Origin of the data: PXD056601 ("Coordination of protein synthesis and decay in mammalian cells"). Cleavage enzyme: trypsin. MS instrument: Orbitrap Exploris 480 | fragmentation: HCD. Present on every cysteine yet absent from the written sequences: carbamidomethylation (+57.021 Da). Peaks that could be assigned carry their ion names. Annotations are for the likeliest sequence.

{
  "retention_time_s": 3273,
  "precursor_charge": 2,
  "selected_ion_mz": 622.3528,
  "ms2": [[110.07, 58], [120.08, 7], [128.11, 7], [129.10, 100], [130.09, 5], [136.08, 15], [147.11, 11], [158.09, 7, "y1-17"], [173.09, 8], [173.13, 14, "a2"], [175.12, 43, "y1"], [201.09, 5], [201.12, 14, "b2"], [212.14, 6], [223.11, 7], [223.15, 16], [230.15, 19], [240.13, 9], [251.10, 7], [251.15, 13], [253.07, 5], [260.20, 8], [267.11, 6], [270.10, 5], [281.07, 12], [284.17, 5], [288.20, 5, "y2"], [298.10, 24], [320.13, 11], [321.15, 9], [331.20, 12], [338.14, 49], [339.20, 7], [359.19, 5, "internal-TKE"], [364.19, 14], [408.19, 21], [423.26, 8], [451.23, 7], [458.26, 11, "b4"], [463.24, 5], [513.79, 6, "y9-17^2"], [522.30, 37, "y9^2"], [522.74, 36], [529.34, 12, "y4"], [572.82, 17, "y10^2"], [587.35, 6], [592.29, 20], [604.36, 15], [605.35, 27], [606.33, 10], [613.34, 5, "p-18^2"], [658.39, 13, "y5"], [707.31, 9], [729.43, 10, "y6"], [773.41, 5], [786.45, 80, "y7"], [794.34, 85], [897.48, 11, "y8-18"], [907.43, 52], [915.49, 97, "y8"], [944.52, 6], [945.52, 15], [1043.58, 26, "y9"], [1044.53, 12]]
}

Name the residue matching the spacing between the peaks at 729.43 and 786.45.
Taking the difference yields 57.02, in agreement with glycine (G), residue mass 57.02.

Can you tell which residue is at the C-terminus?
That is arginine (R).

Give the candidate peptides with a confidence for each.
1) VTKEGAELQLR (99%)

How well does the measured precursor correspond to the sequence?
Calculated m/z 622.3539 implies an error of -1.7 ppm.

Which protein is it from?
Lysosomal alpha-glucosidase (Gaa, P70699), residues 893 to 903.

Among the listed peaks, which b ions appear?
b2 and b4.

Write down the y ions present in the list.
y1, y2, y4, y5, y6, y7, y8, y9 and y10.